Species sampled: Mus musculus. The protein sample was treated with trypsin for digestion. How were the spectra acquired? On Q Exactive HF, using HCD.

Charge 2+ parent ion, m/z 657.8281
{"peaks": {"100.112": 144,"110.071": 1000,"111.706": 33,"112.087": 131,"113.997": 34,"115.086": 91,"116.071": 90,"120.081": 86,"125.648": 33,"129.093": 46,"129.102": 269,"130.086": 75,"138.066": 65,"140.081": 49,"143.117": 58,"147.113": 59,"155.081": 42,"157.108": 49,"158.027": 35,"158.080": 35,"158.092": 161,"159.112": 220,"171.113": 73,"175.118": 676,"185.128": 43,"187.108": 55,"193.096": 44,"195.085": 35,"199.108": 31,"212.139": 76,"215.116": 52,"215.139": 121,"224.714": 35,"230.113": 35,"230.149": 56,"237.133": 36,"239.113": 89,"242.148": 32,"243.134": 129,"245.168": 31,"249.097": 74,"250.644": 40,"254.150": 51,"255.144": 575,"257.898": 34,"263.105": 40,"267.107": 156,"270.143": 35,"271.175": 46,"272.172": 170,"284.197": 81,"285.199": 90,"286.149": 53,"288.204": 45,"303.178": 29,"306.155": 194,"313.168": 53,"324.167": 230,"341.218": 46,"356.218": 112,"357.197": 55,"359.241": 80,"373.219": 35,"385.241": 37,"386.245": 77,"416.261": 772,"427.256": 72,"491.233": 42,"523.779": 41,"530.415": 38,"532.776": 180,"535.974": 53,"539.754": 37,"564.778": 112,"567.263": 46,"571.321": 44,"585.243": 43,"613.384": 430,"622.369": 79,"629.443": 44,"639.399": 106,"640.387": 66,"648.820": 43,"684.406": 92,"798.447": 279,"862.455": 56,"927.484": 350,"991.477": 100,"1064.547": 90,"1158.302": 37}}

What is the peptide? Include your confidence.
1. SVHENLM[Oxidation]EAIR (0.99)

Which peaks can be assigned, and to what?
175.118 y1 | 288.204 y2 | 359.241 y3 | 862.455 y7 | 564.778 y9(2+) | 187.108 b2 | 324.167 b3 | 157.108 y1-18 | 158.092 y1-17 | 271.175 y2-17 | 571.321 y5-64 | 684.406 y6-64 | 798.447 y7-64 | 1064.547 y9-64 | 532.776 y9-64(2+) | 306.155 b3-18 | 159.112 a2 | 648.820 p-18(2+) | 110.071 immonium H | 112.087 immonium R-17

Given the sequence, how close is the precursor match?
The error is +1.4 ppm relative to the theoretical m/z of 657.8272.